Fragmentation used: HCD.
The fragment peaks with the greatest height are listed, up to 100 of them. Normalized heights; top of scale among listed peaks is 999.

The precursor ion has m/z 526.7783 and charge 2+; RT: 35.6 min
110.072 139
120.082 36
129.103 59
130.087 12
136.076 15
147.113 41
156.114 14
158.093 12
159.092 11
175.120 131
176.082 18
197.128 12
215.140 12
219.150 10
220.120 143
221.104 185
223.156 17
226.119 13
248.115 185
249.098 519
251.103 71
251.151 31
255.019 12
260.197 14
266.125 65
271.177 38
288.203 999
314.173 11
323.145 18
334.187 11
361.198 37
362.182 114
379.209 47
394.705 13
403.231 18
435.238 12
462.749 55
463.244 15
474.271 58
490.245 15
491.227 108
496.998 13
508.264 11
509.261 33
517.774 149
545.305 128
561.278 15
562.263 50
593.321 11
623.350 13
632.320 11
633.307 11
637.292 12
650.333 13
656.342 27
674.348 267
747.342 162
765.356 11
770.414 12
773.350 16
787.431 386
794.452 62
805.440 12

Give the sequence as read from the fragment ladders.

The neutral mass is 1051.542 Da for the 2+ precursor at m/z 526.7783.

In the y series, reading runs from the C-terminus and begins at water plus a proton (19.018):
y1 175.120: +156.102 = R
y2 288.203: +113.083 = L/I
y3 403.231: +115.028 = D
y4 474.271: +71.040 = A
y5 545.305: +71.034 = A
y6 674.348: +129.043 = E
y7 787.431: +113.083 = L/I
MH+ exceeds the last y ion by 265.12, corresponding to a mass that would fit H + Q

b-ion ladder, read starting at the N-terminus, from a single proton (1.007):
b2 266.125: +265.118 = a mass that would fit H + Q
b3 379.209: +113.084 = L/I
b(n) 650.333: +271.124 = a mass that would fit D + R
b(n) 765.356: +115.023 = D
Delta (MH+ - H2O - last b): 269.18 = a mass that would fit L/I + R

Together the steps give <265.118>LEAADLR, with each open stretch written as its mass. Leu and Ile weigh the same, so both are written L.

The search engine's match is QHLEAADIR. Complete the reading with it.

265.118 Da is QH, whose residues add up to 265.117.
Its calculated mass is 1051.541 Da, and the precursor gives 1051.542.

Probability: 0.99
Fragment ions:
  288.203 y2
  249.098 b2-NH3
  787.431 y7
  674.348 y6
  248.115 b2-H2O
  747.342 b7-H2O
  517.774 prec-H2O++
  110.072 imm. H
  175.120 y1
  545.305 y5
  362.182 b3-NH3
  491.227 b4-NH3
  266.125 b2
  474.271 y4
  462.749 y8++
  562.263 b5-NH3
  379.209 b3
  271.177 y2-NH3
  361.198 b3-H2O
  251.151 internal HL
  656.342 y6-H2O
  403.231 y3
  223.156 internal HL-CO
  490.245 b4-H2O
  561.278 b5-H2O
  650.333 b6
  158.093 y1-NH3
  770.414 y7-NH3
  633.307 b6-NH3
  632.320 b6-H2O
  314.173 internal LEA
  765.356 b7